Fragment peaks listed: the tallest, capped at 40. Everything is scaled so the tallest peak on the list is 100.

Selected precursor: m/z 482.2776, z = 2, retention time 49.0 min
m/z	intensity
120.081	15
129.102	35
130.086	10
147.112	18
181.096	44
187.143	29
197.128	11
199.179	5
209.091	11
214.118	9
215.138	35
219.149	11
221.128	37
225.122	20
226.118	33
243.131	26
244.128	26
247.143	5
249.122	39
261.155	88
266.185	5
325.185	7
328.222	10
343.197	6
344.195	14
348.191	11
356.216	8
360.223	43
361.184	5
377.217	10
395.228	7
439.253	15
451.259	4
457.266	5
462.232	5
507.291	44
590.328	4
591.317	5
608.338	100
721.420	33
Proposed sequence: [+42.0106]-SLITFVNK (very high, 99%)
Calculated monoisotopic mass: 962.5437 Da | Precursor mass error: -3.1 ppm | Matched intensity: 79% | Source protein: Beta-parvin (PARVB, Q9HBI1) | Protein's organism: Homo sapiens | Measured neutral mass: 962.541 Da | Order taken from the database: S1-L2
Assigned peaks: 120.081 (imm. F) | 129.102 (y1-18) | 130.086 (y1-17) | 147.112 (y1) | 214.118 (int VN) | 215.138 (a2) | 219.149 (int FV-28) | 221.128 (int TF-28) | 225.122 (b2-18) | 243.131 (b2) | 244.128 (y2-17) | 247.143 (int FV) | 249.122 (int TF) | 261.155 (y2) | 328.222 (a3) | 343.197 (y3-17) | 348.191 (int TFV) | 356.216 (b3) | 360.223 (y3) | 361.184 (int FVN) | 439.253 (b4-18) | 457.266 (b4) | 462.232 (int TFVN) | 507.291 (y4) | 590.328 (y5-18) | 591.317 (y5-17) | 608.338 (y5) | 721.420 (y6)

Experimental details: Species sampled: Homo sapiens. Peptides were generated by digestion with trypsin. Fragmentation by HCD.